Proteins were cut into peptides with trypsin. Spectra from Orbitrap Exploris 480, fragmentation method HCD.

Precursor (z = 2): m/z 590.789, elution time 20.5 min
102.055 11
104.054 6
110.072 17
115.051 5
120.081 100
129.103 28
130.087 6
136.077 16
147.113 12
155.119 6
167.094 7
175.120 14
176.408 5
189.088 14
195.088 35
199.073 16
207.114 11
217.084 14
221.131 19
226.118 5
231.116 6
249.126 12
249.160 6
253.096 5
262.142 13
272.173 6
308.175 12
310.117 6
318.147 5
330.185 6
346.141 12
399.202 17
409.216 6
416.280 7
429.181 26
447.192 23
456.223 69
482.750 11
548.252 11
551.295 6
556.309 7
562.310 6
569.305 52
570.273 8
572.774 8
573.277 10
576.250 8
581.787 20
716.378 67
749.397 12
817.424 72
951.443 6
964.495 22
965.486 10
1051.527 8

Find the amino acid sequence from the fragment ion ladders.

Precursor (2+) at m/z 590.789: neutral mass 1179.563 Da.

y ions in order from the C-terminus, measured from water plus a proton (19.018):
y1 147.113: +128.095 = K
y2 262.142: +115.029 = D
y3 399.202: +137.060 = H
y4 456.223: +57.021 = G
y5 569.305: +113.082 = L/I
y6 716.378: +147.073 = F
y7 817.424: +101.046 = T
y8 964.495: +147.071 = F
y9 1051.527: +87.032 = S
Step from the last y ion to MH+: 129.04 = E

Assigned peptide ESFTFIGHDK, theoretical mass 1179.556 Da. The mass differences alone cannot distinguish L from I.

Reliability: 99%
Peak labels: 120.08 -> imm F; 817.42 -> y7; 456.22 -> y4; 716.38 -> y6; 569.31 -> y5; 195.09 -> internal GH; 129.10 -> y1-H2O; 447.19 -> b4-H2O; 964.50 -> y8; 581.79 -> prec-H2O++; 221.13 -> internal FT-CO; 110.07 -> imm H; 399.20 -> y3; 199.07 -> b2-H2O; 217.08 -> b2; 189.09 -> a2; 262.14 -> y2; 308.18 -> internal IGH; 346.14 -> b3-H2O; 249.13 -> internal FT; 147.11 -> y1; 102.06 -> a1; 482.75 -> y8++; 1051.53 -> y9; 167.09 -> internal GH-CO; 409.22 -> y7++; 231.12 -> internal FT-H2O; 310.12 -> internal GHD; 130.09 -> y1-NH3; 551.30 -> y5-H2O; 253.10 -> internal HD